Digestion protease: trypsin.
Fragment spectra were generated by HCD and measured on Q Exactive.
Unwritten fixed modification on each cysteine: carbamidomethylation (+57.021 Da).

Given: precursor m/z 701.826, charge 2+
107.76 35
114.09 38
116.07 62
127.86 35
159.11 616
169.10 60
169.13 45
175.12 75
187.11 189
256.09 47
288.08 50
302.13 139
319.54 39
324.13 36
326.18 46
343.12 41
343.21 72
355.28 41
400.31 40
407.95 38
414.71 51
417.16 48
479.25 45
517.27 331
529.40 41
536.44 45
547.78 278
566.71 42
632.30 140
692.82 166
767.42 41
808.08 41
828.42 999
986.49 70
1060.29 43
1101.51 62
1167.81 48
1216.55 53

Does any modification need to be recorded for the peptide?
Nope.

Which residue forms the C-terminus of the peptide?
Arginine (R).

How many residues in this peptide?
Peptide length = 14 residues.

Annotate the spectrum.
175.12 → y1+ +R
343.21 → y3+ +PA
517.27 → y5+ +SS
632.30 → y6+ +D
828.42 → y8+ +PV
414.71 → y8++
986.49 → y10+ +GT
1101.51 → y11+ +D
1216.55 → y12+ +D
187.11 → b2+ +SV
302.13 → b3+ +D
417.16 → b4+ +D
326.18 → y3-NH3+
169.10 → b2-H2O+
159.11 → a2+
692.82 → precursor-H2O++
288.08 → internal DDG

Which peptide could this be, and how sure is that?
SVDDGTPVDSSPAR, 99%

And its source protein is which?
UNC-52/Perlecan, putative (Bm8494, A0A4E9FES7), residues 1484 to 1497 (not unique: other genes encoding it, 1).

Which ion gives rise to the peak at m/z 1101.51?
The peak at m/z 1101.51 is y11+: the last 11 residues (DGTPVDSSPAR), charge 1+.

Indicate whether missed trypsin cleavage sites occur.
Zero.